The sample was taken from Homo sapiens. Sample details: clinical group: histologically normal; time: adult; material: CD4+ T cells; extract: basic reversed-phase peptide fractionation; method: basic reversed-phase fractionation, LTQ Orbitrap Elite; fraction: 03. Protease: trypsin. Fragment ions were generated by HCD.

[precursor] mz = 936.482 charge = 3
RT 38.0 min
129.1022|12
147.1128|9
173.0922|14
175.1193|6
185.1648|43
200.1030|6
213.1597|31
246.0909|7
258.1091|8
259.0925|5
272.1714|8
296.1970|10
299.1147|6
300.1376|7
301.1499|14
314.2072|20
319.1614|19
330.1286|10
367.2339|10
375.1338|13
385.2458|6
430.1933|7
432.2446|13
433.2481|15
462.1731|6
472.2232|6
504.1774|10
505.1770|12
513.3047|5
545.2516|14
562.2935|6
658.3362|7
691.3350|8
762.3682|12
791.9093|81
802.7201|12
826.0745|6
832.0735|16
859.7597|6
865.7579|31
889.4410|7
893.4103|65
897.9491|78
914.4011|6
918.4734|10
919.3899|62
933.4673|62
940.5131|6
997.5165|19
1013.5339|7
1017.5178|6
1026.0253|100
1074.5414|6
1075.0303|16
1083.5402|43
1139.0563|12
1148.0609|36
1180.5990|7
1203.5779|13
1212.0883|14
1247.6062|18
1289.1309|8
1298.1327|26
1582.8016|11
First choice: IVTAQEN[Deamidated]GKAPDGQTVAGEVMGPQRPR
Reliability: 0.90
Also possible: none
Mods: deamidation on N7 | Formula: C117H195N37O41S | Backbone bonds with an ion: 13 of 26 | Protein: WD repeat-containing protein 44 (WDR44, Q5JSH3) | Location: 315-341
Marked peaks:
* 173.0922 = int TA
* 175.1193 = y1
* 185.1648 = a2
* 200.1030 = int AQ
* 213.1597 = b2
* 258.1091 = int QE
* 272.1714 = y2
* 296.1970 = b3-H2O
* 301.1499 = int TAQ
* 314.2072 = b3
* 367.2339 = b4-H2O
* 385.2458 = b4
* 430.1933 = int TAQE
* 513.3047 = b5
* 791.9093 = y15++
* 832.0735 = y24+++
* 865.7579 = y25+++
* 889.4410 = y17-NH3++
* 897.9491 = y17++
* 933.4673 = y18++
* 940.5131 = y8
* 997.5165 = y19++
* 1013.5339 = b10
* 1017.5178 = y20-NH3++
* 1026.0253 = y20++
* 1074.5414 = y21-H2O++
* 1075.0303 = y21-NH3++
* 1083.5402 = y21++
* 1139.0563 = y22-H2O++
* 1148.0609 = y22++
* 1180.5990 = y11-NH3
* 1203.5779 = y23-NH3++
* 1212.0883 = y23++
* 1247.6062 = y24++
* 1289.1309 = y25-H2O++
* 1298.1327 = y25++
* 1582.8016 = y15